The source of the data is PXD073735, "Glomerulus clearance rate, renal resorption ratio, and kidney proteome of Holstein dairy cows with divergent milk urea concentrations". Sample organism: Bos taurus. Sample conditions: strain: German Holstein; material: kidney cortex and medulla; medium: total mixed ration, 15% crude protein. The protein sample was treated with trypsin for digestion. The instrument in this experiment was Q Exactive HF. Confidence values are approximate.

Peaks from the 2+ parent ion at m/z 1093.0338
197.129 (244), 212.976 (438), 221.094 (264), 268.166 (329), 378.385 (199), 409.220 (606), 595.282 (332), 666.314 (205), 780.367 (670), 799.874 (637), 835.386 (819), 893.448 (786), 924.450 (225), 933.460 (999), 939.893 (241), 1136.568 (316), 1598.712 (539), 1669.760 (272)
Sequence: GYVPVAPIC(triox)TDKINAADYAR 85%
Modified residues: trioxidation on C9 | Formula: C95H149N25O32S | Calculated mass: 2184.0521 Da | Share of listed intensity explained: 83% | Backbone bonds with an ion: 10 of 19 | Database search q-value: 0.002 | Protein: Putative protein-lysine deacylase ABHD14B (ABHD14B, A7YY28)
Interpreted peaks:
933.460  y17^2
835.386  y15^2
893.448  y8
780.367  y7
799.874  y14^2
409.220  y3
595.282  y5
268.166  internal-PVA
1136.568  y10
1669.760  y15
221.094  b2
197.129  internal-VP
924.450  y17-H2O^2
666.314  y6